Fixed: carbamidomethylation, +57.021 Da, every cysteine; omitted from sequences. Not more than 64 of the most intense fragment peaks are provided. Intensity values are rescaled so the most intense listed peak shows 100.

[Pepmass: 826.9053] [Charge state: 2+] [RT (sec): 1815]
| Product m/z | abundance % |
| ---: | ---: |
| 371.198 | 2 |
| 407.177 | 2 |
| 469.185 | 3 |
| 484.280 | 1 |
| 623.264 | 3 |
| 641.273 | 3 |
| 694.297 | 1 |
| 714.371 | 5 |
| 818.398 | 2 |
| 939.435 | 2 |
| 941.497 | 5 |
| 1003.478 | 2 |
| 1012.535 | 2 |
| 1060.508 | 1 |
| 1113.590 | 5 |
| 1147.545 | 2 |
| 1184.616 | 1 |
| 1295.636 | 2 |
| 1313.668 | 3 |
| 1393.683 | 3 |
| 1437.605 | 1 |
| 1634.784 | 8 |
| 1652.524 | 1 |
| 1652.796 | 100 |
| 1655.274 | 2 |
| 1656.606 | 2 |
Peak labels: 371.198 [y3]; 469.185 [b4]; 484.280 [y4]; 623.264 [b6-H2O]; 641.273 [b6]; 694.297 [b7-H2O]; 714.371 [y6]; 818.398 [precursor-NH3++]; 939.435 [b9]; 941.497 [y8]; 1012.535 [y9]; 1113.590 [y10]; 1184.616 [y11]; 1295.636 [y12-H2O]; 1313.668 [y12]; 1652.796 [precursor]
Proposed peptide: [Gln->pyro-Glu]-QLDEATANLTELHSK
Confidence: 99%
Modified residues: cyclisation to pyroglutamate on the N-terminus
Formula: C70H113N19O27
Monoisotopic mass: 1651.8053 Da
Precursor mass error: -5.6 ppm
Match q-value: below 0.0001
Organism: Periconia digitata
Observed mass: 1651.796 Da

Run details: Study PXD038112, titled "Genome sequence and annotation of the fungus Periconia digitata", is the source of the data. The sample derives from Periconia digitata. Sample conditions: strain: Y3 (CNCM I-4278); material: mycelium. Digested with trypsin. Acquired on timsTOF Pro.